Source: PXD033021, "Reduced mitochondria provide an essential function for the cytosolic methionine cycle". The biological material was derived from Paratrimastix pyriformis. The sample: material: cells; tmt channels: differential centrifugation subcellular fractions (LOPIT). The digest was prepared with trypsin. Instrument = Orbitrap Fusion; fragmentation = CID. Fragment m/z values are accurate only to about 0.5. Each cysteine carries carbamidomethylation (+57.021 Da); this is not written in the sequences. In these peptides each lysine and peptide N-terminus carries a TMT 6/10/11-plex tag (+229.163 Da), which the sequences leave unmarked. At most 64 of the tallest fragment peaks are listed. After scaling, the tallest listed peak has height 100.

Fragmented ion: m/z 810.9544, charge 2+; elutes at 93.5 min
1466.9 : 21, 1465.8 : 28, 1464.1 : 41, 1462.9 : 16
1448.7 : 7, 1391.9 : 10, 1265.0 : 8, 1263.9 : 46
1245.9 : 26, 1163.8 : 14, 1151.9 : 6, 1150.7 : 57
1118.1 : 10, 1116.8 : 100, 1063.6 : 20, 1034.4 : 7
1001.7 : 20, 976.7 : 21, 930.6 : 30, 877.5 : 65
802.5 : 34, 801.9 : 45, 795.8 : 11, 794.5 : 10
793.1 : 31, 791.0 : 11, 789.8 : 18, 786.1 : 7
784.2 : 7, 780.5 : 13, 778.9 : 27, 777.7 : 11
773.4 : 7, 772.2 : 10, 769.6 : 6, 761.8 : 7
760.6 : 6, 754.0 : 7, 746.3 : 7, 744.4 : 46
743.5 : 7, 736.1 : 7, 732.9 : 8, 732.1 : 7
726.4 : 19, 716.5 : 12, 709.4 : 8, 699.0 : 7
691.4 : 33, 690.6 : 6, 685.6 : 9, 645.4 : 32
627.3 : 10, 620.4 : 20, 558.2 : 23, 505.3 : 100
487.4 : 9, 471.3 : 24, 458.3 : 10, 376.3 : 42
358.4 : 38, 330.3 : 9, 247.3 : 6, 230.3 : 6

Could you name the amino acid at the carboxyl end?
Lysine [K].

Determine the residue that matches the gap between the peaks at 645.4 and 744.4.
Gap of 99.0 observed, consistent with residue mass 99.1 for valine (V).

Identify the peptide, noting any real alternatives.
QISSVWADEK (almost certain)

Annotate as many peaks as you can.
y1: 376.3
y2: 505.3
y3: 620.4
y4: 691.4
y5: 877.5
y6: 976.7
y7: 1063.6
y8: 1150.7
y9: 1263.9
b2: 471.3
b4: 645.4
b5: 744.4
b6: 930.6
b7: 1001.7
b8: 1116.8
y2-18: 487.4
b4-18: 627.3
b5-18: 726.4
a1: 330.3
a5: 716.5
b1 or y1-18: 358.4
precursor-18^2: 801.9
y9 iso1: 1265.0

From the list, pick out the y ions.
y1, y2, y3, y4, y5, y6, y7, y8 and y9.

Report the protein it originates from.
Peptidyl-prolyl cis-trans isomerase (PAPYR_1991, A0ABQ8UQI4), residues 140 to 149.

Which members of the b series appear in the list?
b2, b4, b5, b6, b7 and b8.

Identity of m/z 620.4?
m/z 620.4 is labelled y3, which refers to the last 3 residues (DEK), charge 1+.